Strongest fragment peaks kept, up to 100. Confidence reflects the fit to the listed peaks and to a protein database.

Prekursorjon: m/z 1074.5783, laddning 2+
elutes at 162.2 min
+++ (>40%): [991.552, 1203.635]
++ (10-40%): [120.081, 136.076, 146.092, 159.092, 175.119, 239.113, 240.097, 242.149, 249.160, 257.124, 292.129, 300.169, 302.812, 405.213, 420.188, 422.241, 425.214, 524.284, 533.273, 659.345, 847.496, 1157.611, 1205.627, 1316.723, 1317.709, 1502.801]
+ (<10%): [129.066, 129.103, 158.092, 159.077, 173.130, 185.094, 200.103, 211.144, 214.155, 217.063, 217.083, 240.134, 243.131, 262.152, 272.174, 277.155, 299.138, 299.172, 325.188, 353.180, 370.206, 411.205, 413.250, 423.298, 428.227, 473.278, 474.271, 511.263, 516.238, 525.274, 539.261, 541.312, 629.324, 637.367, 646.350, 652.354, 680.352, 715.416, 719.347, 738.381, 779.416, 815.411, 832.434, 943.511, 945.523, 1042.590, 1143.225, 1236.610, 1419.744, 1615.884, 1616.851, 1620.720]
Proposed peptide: LYQQIWLPDGSPLLVYSR
Match confidence: 99%
PTMs: none; Formula: C102H154N24O27; Calculated mass: 2147.1415 Da; Explained intensity: 64%; Backbone bonds with an ion: 13 of 17; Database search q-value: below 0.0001; Species: Proteus mirabilis
Peak assignments: 175.119 y1 | 262.152 y2 | 425.214 y3 | 524.284 y4 | 637.367 y5 | 847.496 y7 | 991.552 y9 | 1203.635 y11 | 1316.723 y12 | 1502.801 y13 | 1615.884 y14 | 277.155 b2 | 405.213 b3 | 533.273 b4 | 646.350 b5 | 832.434 b6 | 945.523 b7 | 1157.611 b9 | 158.092 y1-NH3 | 629.324 b5-NH3 | 815.411 b6-NH3 | 249.160 a2 | 185.094 int. SP | 211.144 int. LP | 214.155 int. QI-CO | 242.149 int. QI | 257.124 int. QQ | 272.174 int. IW-CO | 292.129 int. YQ | 300.169 int. IW | 370.206 int. QQI | 420.188 int. YQQ | 423.298 int. PLLV | 428.227 int. QIW | 541.312 int. QIWL | 136.076 immonium Y | 159.092 immonium W

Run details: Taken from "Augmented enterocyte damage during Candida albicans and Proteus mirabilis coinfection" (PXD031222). The study's record names Candida albicans and Proteus mirabilis HI4320. Experimental condition: strain: HI4320; medium: KBM cell culture medium; treatment: none (unconditioned medium); time: 5 h. The protein sample was treated with trypsin for digestion. Recorded on Q Exactive HF.